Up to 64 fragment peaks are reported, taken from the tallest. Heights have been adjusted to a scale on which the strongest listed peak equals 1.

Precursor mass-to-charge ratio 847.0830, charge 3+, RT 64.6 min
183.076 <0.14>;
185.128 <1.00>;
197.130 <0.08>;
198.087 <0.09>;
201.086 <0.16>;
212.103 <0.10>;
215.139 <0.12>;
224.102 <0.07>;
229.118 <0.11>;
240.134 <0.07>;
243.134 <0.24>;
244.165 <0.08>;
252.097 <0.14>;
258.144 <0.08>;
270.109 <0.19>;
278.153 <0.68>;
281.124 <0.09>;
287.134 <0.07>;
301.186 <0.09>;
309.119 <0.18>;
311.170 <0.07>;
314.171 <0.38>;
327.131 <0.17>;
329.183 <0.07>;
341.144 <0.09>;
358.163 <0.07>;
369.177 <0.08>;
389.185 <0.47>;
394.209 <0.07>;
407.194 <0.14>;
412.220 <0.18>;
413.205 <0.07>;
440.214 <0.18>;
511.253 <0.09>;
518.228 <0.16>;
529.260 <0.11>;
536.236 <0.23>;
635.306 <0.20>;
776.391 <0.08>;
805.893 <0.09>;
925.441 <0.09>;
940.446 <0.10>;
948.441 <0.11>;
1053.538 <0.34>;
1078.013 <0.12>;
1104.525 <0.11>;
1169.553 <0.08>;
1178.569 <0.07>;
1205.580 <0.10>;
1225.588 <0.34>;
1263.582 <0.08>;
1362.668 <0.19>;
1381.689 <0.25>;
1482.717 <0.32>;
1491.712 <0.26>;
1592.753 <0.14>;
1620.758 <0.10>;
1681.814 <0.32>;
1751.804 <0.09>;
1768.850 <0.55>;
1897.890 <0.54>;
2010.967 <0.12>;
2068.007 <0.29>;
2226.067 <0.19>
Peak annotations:
  278.153 y2
  407.194 y3
  536.236 y4
  635.306 y5
  1053.538 y8
  1225.588 y10
  1381.689 y12
  1482.717 y13
  805.893 y14^2
  1681.814 y15
  1768.850 y16
  1897.890 y17
  2010.967 y18
  2068.007 y19
  1078.013 y20^2
  2226.067 y21
  185.128 b2
  314.171 b3
  529.260 b6
  389.185 y3-18
  518.228 y4-18
  440.214 y7-18^2
  1592.753 y14-18
  1751.804 y16-17
  940.446 y17-18^2
  1104.525 y21-18^2
  1169.553 y22-17^2
  511.253 b6-18
  183.076 int. EA-18
  201.086 int. EA
  215.139 int. LE-28
  229.118 int. VE
  240.134 int. SGI-18
  243.134 int. LE
  258.144 int. SGI
  287.134 int. SAQ
  329.183 int. ASGI
  358.163 int. VEE
ID: ALEASGIESAQTGVGDRYVVEEMK
ID confidence: almost certain
Modified residues: none
Matched intensity: 75%
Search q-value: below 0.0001
From protein: Phosphoglucosamine mutase (glmM, A0A0B6APV2)
Protein positions: 293-316
Observed mass: 2538.227 Da
Order not fixed by the main ion series: A1-L2, G13-V14, G15-D16, R17-V19, M23-K24

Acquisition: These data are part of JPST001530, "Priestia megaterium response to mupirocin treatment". Species: Priestia megaterium NBRC 15308 = ATCC 14581. The sample: strain: NBRC 15308 (ATCC 14581). Digestion protease: trypsin. The peptides were measured on Q Exactive.